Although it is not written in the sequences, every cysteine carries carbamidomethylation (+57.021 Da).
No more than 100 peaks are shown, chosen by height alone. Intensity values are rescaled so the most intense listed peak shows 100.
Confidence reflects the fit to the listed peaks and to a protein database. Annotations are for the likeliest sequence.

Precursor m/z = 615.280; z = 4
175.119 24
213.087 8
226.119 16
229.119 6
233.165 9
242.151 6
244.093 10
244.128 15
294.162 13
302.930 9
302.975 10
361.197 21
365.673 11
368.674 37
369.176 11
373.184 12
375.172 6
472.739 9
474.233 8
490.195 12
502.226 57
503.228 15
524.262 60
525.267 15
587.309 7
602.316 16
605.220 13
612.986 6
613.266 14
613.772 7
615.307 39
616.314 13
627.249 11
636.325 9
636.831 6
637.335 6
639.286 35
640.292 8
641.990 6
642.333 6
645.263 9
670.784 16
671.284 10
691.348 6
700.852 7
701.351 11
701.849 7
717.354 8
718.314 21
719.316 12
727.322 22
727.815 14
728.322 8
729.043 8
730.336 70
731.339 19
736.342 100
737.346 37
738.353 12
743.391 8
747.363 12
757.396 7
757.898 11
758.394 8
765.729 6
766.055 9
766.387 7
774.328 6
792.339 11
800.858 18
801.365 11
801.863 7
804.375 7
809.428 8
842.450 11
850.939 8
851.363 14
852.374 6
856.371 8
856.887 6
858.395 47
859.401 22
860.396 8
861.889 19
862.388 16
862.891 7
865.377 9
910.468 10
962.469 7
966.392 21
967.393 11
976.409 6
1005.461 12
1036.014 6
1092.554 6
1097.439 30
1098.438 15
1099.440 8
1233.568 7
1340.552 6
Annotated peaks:
m/z 175.12: y1 +R
m/z 361.20: y2 +W
m/z 524.26: y3 +Y
m/z 639.29: y4 +D
m/z 736.34: y5 +P
m/z 368.67: y5(2+)
m/z 851.36: y6 +D
m/z 966.39: y7 +D
m/z 1097.44: y8 +M
m/z 613.27: y9(2+) +K
m/z 1340.55: y10 +D
m/z 670.78: y10(2+)
m/z 727.32: y11(2+) +L
m/z 800.86: y12(2+) +F
m/z 373.18: b3 +TRD
m/z 502.23: b4 +E
m/z 730.34: b6 +LD
m/z 365.67: b6(2+)
m/z 858.40: b7 +Q
m/z 1005.46: b8 +F
m/z 1233.57: b10 +LD
m/z 804.38: b13(2+) +KMD
m/z 861.89: b14(2+) +D
m/z 718.31: y11-18(2+)
m/z 792.34: y12-17(2+)
m/z 856.37: y13-17(2+)
m/z 474.23: a4
m/z 213.09: internal DP
m/z 229.12: internal LD
m/z 244.09: internal DQ
m/z 244.13: internal DK
m/z 375.17: internal DKM
m/z 490.20: internal DKMD
m/z 369.18: y5(2+) iso1
m/z 503.23: b4 iso1
m/z 525.27: y3 iso1
m/z 613.77: y9(2+) iso1
m/z 640.29: y4 iso1
m/z 671.28: y10(2+) iso1
m/z 731.34: b6 iso1
m/z 737.35: y5 iso1
m/z 738.35: y5 iso2
m/z 801.37: y12(2+) iso1
m/z 801.86: y12(2+) iso2
m/z 852.37: y6 iso1
m/z 859.40: b7 iso1
m/z 862.39: b14(2+) iso1
m/z 862.89: b14(2+) iso2
m/z 967.39: y7 iso1
m/z 1098.44: y8 iso1
m/z 1099.44: y8 iso2
Shortlist:
1) TRDELDQFLDKMDDPDYWR | 0.99
Modified residues: none | Bond coverage: 15 of 18 | From protein: Ribosome biogenesis protein BOP1 (BOP1, Q14137) | Taxon: Homo sapiens | Neutral mass: 2457.091 Da

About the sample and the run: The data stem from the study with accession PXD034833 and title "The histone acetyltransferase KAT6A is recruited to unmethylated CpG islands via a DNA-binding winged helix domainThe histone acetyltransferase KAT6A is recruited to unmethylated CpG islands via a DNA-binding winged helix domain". Sample origin: Homo sapiens. Recorded for this sample: strain: HEK293; material: cells; extract: FLAG immunoprecipitation. The enzyme used for digestion was trypsin. Fragment spectra were generated by HCD and measured on Q Exactive HF.